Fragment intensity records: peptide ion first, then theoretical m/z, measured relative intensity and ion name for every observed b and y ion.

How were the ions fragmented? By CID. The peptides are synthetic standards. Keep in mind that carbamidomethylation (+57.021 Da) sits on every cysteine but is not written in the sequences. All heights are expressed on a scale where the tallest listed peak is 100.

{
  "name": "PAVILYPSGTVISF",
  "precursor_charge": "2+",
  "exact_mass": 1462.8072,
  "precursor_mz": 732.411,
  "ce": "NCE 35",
  "mz": [253.1183,268.1656,366.2024,381.2496,465.2708,494.3337,566.3184,623.3399,657.3970,710.3719,754.4498,807.4247,841.4818,970.4880,999.5510,1083.5721,1098.6194,1196.6561,1211.7035,1298.7355],
  "intensity": [8.00,3.00,3.00,4.00,3.00,17.00,2.00,3.00,98.00,18.01,2.00,100.00,2.00,22.00,3.00,2.00,11.00,2.00,21.00,2.00],
  "ion": ["y2","b3","y3","b4","y4","b5","y5","y6","b6","y7","b7","y8","b8","y9","b10","y10","b11","y11","b12","b13"]
}

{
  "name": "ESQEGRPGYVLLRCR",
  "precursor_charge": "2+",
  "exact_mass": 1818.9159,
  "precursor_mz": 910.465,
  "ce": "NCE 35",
  "mz": [665.3435,673.8773,687.3057,738.3986,743.3940,802.4279,816.4872,823.4094,845.9439,1133.6248,1329.6797,1485.7809],
  "intensity": [13.05,65.23,21.74,4.35,39.14,4.35,13.05,100.00,78.27,17.40,4.35,8.70],
  "ion": ["b12(2+)","y11(2+)","b6","y12(2+)","b13(2+)","y13(2+)","y6","b14(2+)","y14(2+)","y9","b12","b13"]
}

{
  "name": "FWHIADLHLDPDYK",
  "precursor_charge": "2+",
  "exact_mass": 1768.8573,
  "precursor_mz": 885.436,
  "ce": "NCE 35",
  "mz": [310.1761,425.2031,442.2267,471.2139,500.7585,510.7561,522.2559,567.2982,584.2980,593.7906,624.8116,637.2828,650.3326,655.3351,673.3380,718.8621,730.8515,750.3668,770.3621,811.9017,812.3832,1000.5098,1020.5050,1115.5367,1133.5891,1186.5739,1248.6160,1299.6580,1436.7168,1460.6957,1623.7590],
  "intensity": [29.00,4.00,1.00,24.00,1.00,2.00,79.98,5.00,15.00,3.00,4.00,18.01,6.00,20.00,2.00,56.01,6.00,17.00,23.00,13.00,28.00,23.00,12.00,14.00,20.00,38.99,100.00,14.00,5.00,27.00,3.00],
  "ion": ["y2","y3","b7(2+)","b3","y8(2+)","b8(2+)","y4","b9(2+)","b4","y10(2+)","b10(2+)","y5","y11(2+)","b5","b11(2+)","y12(2+)","b12(2+)","y6","b6","y13(2+)","b13(2+)","y8","b8","y9","b9","y10","b10","y11","y12","b12","b13"]
}

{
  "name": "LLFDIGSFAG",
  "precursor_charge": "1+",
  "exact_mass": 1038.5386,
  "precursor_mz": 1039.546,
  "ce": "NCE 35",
  "mz": [489.2708,551.2824,602.3548,659.3763,666.3093,746.4083,813.3777,893.4767,964.5139],
  "intensity": [7.00,7.00,11.00,7.00,4.00,22.00,8.00,99.02,100.00],
  "ion": ["b4","y6","b5","b6","y7","b7","y8","b8","b9"]
}

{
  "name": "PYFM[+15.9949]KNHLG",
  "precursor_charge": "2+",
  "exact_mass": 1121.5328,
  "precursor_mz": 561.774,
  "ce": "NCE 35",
  "mz": [189.1234,261.1234,284.6637,326.1823,342.1647,358.1814,399.1862,408.1918,431.7156,440.2252,467.7156,513.2473,524.2577,555.2272,683.3221,715.3556,797.3651,862.4240,934.4240],
  "intensity": [5.00,6.25,2.50,8.75,18.75,6.25,23.75,2.50,8.75,3.75,51.27,22.50,100.00,1.25,11.25,3.75,6.25,10.00,31.25],
  "ion": ["y2","b2","y5(2+)","y3","b5(2+)","y6(2+)","b6(2+)","b3","y7(2+)","y4","b7(2+)","y8(2+)","b8(2+)","b4","b5","y6","b6","y7","b7"]
}

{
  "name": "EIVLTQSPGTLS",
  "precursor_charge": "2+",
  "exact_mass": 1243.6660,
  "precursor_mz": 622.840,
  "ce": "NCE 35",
  "mz": [219.1339,243.1339,342.2024,377.2031,455.2864,474.2558,556.3341,561.2878,684.3926,689.3464,771.4247,790.3941,868.4775,903.4782,1002.5466,1026.5466],
  "intensity": [4.41,5.88,7.35,2.94,11.76,19.12,25.00,100.00,44.10,11.76,13.24,17.64,1.47,5.88,2.94,4.41],
  "ion": ["y2","b2","b3","y4","b4","y5","b5","y6","b6","y7","b7","y8","b8","y9","y10","b10"]
}

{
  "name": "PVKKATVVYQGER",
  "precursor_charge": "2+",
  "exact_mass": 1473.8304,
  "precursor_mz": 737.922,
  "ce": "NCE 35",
  "mz": [325.2234,361.1830,453.3184,489.2416,524.3555,575.8144,625.4032,639.8619,652.3049,689.3961,724.4716,751.3734,823.5400,850.4418,951.4894,986.6033,1022.5266,1114.6619,1150.6215,1278.7164,1300.7260],
  "intensity": [13.00,5.00,13.00,6.00,12.00,9.00,11.00,89.01,25.00,15.00,18.01,42.99,16.00,22.00,64.01,6.00,100.00,6.00,49.00,4.00,5.00],
  "ion": ["b3","y3","b4","y4","b5","y10(2+)","b6","y11(2+)","y5","y12(2+)","b7","y6","b8","y7","y8","b9","y9","b10","y10","y11","b12"]
}

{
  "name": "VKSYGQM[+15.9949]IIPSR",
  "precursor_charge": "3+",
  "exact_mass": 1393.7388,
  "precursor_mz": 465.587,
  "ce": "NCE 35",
  "mz": [175.1190,180.1055,228.1707,236.6475,262.1510,332.1767,359.2037,366.7073,405.6944,430.7366,459.2473,472.2878,478.2660,518.7784,535.2875,540.7789,584.2950,585.3719,648.3425,663.3461,732.4073,810.3815,923.4655,1036.5496],
  "intensity": [1.00,3.00,5.00,2.00,1.00,1.00,100.00,8.00,15.00,3.00,8.00,22.00,2.00,33.01,1.00,2.00,15.00,20.00,7.00,6.00,2.00,5.00,5.00,1.00],
  "ion": ["y1","y3(2+)","b2","y4(2+)","y2","b6(2+)","y3","y6(2+)","b7(2+)","y7(2+)","y8(2+)","y4","b4","b9(2+)","b5","y9(2+)","y10(2+)","y5","y11(2+)","b6","y6","b7","b8","b9"]
}

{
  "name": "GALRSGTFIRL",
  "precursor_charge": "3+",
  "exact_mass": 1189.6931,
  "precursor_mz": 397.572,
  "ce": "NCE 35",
  "mz": [129.0659,132.1019,199.6292,201.1472,242.1499,243.1452,271.6559,274.6814,288.2030,322.1797,325.2052,353.7159,401.2871,452.2560,475.2825,485.2831,530.3065,531.8246,542.3045,548.3555,567.3431,643.3522,649.4032],
  "intensity": [15.38,1.54,4.61,1.54,4.61,1.54,4.61,27.69,30.76,10.77,7.69,13.84,27.69,6.15,12.30,1.54,13.84,100.00,4.61,33.84,1.54,12.30,3.08],
  "ion": ["b2","y1","b4(2+)","y3(2+)","b3","b5(2+)","b6(2+)","y4(2+)","y2","b7(2+)","y5(2+)","y6(2+)","y3","b9(2+)","y8(2+)","b5","b10(2+)","y9(2+)","b6","y4","y10(2+)","b7","y5"]
}